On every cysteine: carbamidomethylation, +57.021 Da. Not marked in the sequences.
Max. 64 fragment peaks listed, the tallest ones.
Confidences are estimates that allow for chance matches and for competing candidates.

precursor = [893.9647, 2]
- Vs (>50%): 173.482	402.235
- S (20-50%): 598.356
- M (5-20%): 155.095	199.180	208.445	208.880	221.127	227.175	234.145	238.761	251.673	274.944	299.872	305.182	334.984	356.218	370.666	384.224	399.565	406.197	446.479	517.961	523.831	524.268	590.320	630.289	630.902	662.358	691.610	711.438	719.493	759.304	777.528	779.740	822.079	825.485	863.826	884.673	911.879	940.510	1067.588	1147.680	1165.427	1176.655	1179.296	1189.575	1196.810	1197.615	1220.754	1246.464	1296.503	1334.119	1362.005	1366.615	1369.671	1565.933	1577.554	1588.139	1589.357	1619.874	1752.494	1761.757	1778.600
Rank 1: WPAVWAAVCRVWASK, about even
Neutral mass: 1785.915 Da
Ion assignments:
* 234.145 = y2+
* 305.182 = y3+
* 590.320 = y5+
* 1197.615 = b10+

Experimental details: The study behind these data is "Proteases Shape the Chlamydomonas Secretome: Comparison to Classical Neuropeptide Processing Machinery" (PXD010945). The sample comes from Chlamydomonas reinhardtii. Recorded for this sample: material: soluble secretome of mating gametes; extract: SDS-PAGE gel slice, tryptic digest. The digesting enzyme was trypsin. Peptides were fragmented with HCD and the spectra were recorded on Orbitrap Fusion.